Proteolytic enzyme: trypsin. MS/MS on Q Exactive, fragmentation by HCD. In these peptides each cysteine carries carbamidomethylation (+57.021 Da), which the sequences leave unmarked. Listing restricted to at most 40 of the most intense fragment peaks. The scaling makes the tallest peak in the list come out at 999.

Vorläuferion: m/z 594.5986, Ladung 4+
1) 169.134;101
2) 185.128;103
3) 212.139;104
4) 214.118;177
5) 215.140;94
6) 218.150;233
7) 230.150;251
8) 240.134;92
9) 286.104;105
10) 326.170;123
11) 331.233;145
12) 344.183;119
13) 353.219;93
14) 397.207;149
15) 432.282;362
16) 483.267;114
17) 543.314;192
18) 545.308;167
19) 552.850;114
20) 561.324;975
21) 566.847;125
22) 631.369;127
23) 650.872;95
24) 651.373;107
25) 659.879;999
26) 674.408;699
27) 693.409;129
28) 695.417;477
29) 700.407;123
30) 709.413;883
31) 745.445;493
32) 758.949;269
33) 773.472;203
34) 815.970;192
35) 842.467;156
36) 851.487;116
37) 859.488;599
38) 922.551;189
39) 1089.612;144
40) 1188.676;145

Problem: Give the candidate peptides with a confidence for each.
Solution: KTPVFVLHPIEGVVNALETLAK
Posterior probability: 0.99

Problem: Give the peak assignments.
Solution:
AL internal	185.128
b2-H2O	212.139
VN internal	214.118
TL internal	215.140
y2	218.150
b2	230.150
LET-H2O internal	326.170
y3	331.233
LET internal	344.183
PIEG internal	397.207
y4	432.282
y5-H2O	543.314
y5	561.324
b10(2+)	566.847
b11(2+)	631.369
b12-H2O(2+)	650.872
b12-NH3(2+)	651.373
b12(2+)	659.879
y6	674.408
PVFVLH internal	693.409
b13-H2O(2+)	700.407
b13(2+)	709.413
y7	745.445
b14(2+)	758.949
b15(2+)	815.970
y8-NH3	842.467
b16(2+)	851.487
y8	859.488
b8	922.551

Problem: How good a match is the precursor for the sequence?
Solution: The calculated m/z comes out at 594.5979, for an error of +1.2 ppm.

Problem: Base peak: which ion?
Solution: The ion b12(2+) gives the peak at m/z 659.879; it corresponds to the first 12 residues (KTPVFVLHPIEG), charge 2+.

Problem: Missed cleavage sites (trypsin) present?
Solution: After K1; 1 in total.